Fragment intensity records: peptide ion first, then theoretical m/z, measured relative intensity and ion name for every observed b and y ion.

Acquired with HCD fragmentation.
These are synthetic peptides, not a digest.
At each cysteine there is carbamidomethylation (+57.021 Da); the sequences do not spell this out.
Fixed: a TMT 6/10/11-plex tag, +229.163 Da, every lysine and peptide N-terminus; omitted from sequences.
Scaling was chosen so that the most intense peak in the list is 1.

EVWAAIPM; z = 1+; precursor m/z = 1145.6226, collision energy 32
- 247.1111; I=0.02 = y2+
- 359.2128; I=0.09 = b1+
- 458.2812; I=0.16 = b2+
- 644.3605; I=0.18 = b3+
- 715.3976; I=0.43 = b4+
- 786.4348; I=1.00 = b5+
- 899.5188; I=0.36 = b6+

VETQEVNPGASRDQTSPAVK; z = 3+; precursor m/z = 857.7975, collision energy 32
- 329.2386; I=0.71 = b1+
- 376.2757; I=0.94 = y1+
- 458.2812; I=0.71 = b2+
- 475.3441; I=0.24 = y2+
- 559.3289; I=0.12 = b3+
- 643.4340; I=0.82 = y4+
- 659.3698; I=0.18 = y10++
- 687.3875; I=0.18 = b4+
- 730.4661; I=0.29 = y5+
- 749.3966; I=0.29 = b12++
- 771.9255; I=0.88 = y13++
- 806.9100; I=1.00 = b13++
- 816.4301; I=0.59 = b5+
- 828.9470; I=0.47 = y14++
- 831.5137; I=0.18 = y6+
- 870.9393; I=0.18 = b14++
- 878.4812; I=0.71 = y15++
- 915.4985; I=0.41 = b6+
- 921.4632; I=0.12 = b15++
- 943.0025; I=0.35 = y16++
- 959.5723; I=0.35 = y7+
- 964.9792; I=0.24 = b16++
- 1007.0317; I=0.18 = y17++
- 1029.5414; I=0.53 = b7+
- 1049.0242; I=0.24 = b18++
- 1057.5555; I=0.47 = y18++
- 1074.5992; I=0.18 = y8+
- 1098.5583; I=0.35 = b19++
- 1122.0769; I=0.53 = y19++

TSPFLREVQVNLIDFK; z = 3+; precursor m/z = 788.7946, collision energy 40
- 331.2179; I=0.22 = b1+
- 376.2757; I=0.42 = y1+
- 418.2499; I=0.23 = b2+
- 466.2818; I=0.09 = b6++
- 523.3442; I=1.00 = y2+
- 530.8030; I=0.08 = b7++
- 580.3373; I=0.06 = b8++
- 638.3711; I=0.49 = y3+
- 644.3666; I=0.27 = b9++
- 662.3711; I=0.29 = b4+
- 693.9008; I=0.10 = b10++
- 750.9222; I=0.70 = b11++
- 775.4551; I=0.18 = b5+
- 807.4643; I=0.22 = b12++
- 864.0063; I=0.08 = b13++
- 864.5392; I=0.16 = y5+
- 921.5198; I=0.39 = b14++
- 974.0669; I=0.13 = y14++
- 978.5822; I=0.16 = y6+
- 1017.5829; I=0.10 = y15++
- 1060.5989; I=0.04 = b7+
- 1077.6505; I=0.10 = y7+
- 1159.6672; I=0.04 = b8+
- 1205.7091; I=0.04 = y8+
- 1287.7258; I=0.05 = b9+
- 1304.7776; I=0.03 = y9+
- 1386.7943; I=0.03 = b10+
- 1433.8202; I=0.04 = y10+
- 1500.8372; I=0.05 = b11+
- 1613.9213; I=0.04 = b12+
- 1842.0322; I=0.05 = b14+

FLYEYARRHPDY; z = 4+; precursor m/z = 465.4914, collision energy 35
- 182.0812; I=0.05 = y1+
- 297.1081; I=0.03 = y2+
- 377.2386; I=1.00 = b1+
- 394.1609; I=0.13 = y3+
- 457.7332; I=0.17 = y7++
- 490.3227; I=0.74 = b2+
- 539.2649; I=0.37 = y8++
- 559.9615; I=0.07 = b11+++
- 603.7861; I=0.61 = y9++
- 653.3860; I=0.10 = b3+
- 664.8693; I=0.02 = b8++
- 685.3178; I=0.22 = y10++
- 687.3209; I=0.02 = y5+
- 782.4286; I=0.02 = b4+

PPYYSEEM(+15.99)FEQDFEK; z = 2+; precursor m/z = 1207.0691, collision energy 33
- 327.2230; I=0.11 = b1+
- 376.2757; I=0.77 = y1+
- 424.2757; I=0.02 = b2+
- 505.3183; I=0.22 = y2+
- 587.3391; I=0.28 = b3+
- 652.3867; I=1.00 = y3+
- 750.4024; I=0.36 = b4+
- 767.4137; I=0.21 = y4+
- 837.4344; I=0.12 = b5+
- 895.4723; I=0.22 = y5+
- 966.4770; I=0.17 = b6+
- 1024.5149; I=0.11 = y6+
- 1095.5197; I=0.23 = b7+
- 1171.5833; I=0.11 = y7+
- 1242.5551; I=0.04 = b8+
- 1318.6187; I=0.02 = y8+
- 1518.6660; I=0.02 = b10+
- 1761.7516; I=0.03 = b12+

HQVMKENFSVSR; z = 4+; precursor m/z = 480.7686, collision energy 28
- 175.1190; I=0.06 = y1+
- 184.1182; I=0.05 = b1++
- 224.6293; I=0.02 = y4++
- 248.1475; I=0.82 = b2++
- 262.1510; I=0.15 = y2+
- 297.6817; I=0.71 = b3++
- 361.2194; I=0.29 = y3+
- 361.5563; I=0.47 = b5+++
- 363.2019; I=0.10 = b4++
- 367.2291; I=0.56 = b1+
- 399.2259; I=0.02 = y8+++
- 404.5706; I=0.44 = b6+++
- 442.5849; I=0.58 = b7+++
- 448.2514; I=0.71 = y4+
- 491.6077; I=0.29 = b8+++
- 495.2877; I=0.40 = b2+
- 518.6151; I=0.02 = y11+++
- 520.6183; I=0.05 = b9+++
- 541.8309; I=0.16 = b5++
- 594.3561; I=0.16 = b3+
- 595.3198; I=0.31 = y5+
- 598.3353; I=0.56 = y8++
- 606.3522; I=0.11 = b6++
- 663.3737; I=0.27 = b7++
- 663.8555; I=1.00 = y9++
- 709.3628; I=0.15 = y6+
- 713.3897; I=0.19 = y10++
- 736.9078; I=0.03 = b8++
- 777.4190; I=0.03 = y11++
- 838.4053; I=0.08 = y7+

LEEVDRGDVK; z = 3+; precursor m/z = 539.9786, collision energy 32
- 238.1757; I=0.02 = y2++
- 343.2543; I=0.10 = b1+
- 376.2757; I=1.00 = y1+
- 402.2505; I=0.82 = y5++
- 459.7639; I=0.04 = y6++
- 472.2969; I=0.18 = b2+
- 475.3441; I=0.58 = y2+
- 486.2716; I=0.31 = b6++
- 509.2982; I=0.41 = y7++
- 514.7823; I=0.03 = b7++
- 572.2958; I=0.80 = b8++
- 573.8195; I=0.21 = y8++
- 590.3711; I=0.08 = y3+
- 601.3395; I=0.39 = b3+
- 621.8300; I=0.06 = b9++
- 638.3408; I=0.19 = y9++
- 647.3926; I=0.32 = y4+
- 700.4079; I=0.16 = b4+
- 803.4937; I=0.01 = y5+
- 815.4348; I=0.36 = b5+

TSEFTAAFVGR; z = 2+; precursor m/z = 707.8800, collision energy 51
- 175.1190; I=0.74 = y1+
- 232.1404; I=0.19 = y2+
- 331.2088; I=0.37 = y3+
- 418.2499; I=0.26 = b2+
- 478.2773; I=0.07 = y4+
- 547.2925; I=1.00 = b3+
- 549.3143; I=0.08 = y5+
- 620.3515; I=0.10 = y6+
- 694.3609; I=0.55 = b4+
- 721.3992; I=0.04 = y7+
- 795.4086; I=0.50 = b5+
- 866.4457; I=0.24 = b6+
- 868.4676; I=0.05 = y8+
- 937.4828; I=0.07 = b7+

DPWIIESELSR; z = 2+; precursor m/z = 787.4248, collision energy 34
- 175.1190; I=0.14 = y1+
- 262.1510; I=0.03 = y2+
- 345.1971; I=1.00 = b1+
- 375.2350; I=0.11 = y3+
- 442.2499; I=0.03 = b2+
- 504.2776; I=0.01 = y4+
- 591.3097; I=0.19 = y5+
- 615.3299; I=0.02 = y10++
- 628.3292; I=0.10 = b3+
- 720.3522; I=0.08 = y6+
- 741.4133; I=0.21 = b4+
- 833.4363; I=0.14 = y7+
- 854.4974; I=0.10 = b5+
- 946.5204; I=0.10 = y8+
- 983.5400; I=0.08 = b6+
- 1070.5720; I=0.02 = b7+
- 1132.5997; I=0.05 = y9+
- 1199.6146; I=0.08 = b8+
- 1229.6525; I=0.81 = y10+
- 1312.6986; I=0.02 = b9+
- 1399.7307; I=0.02 = b10+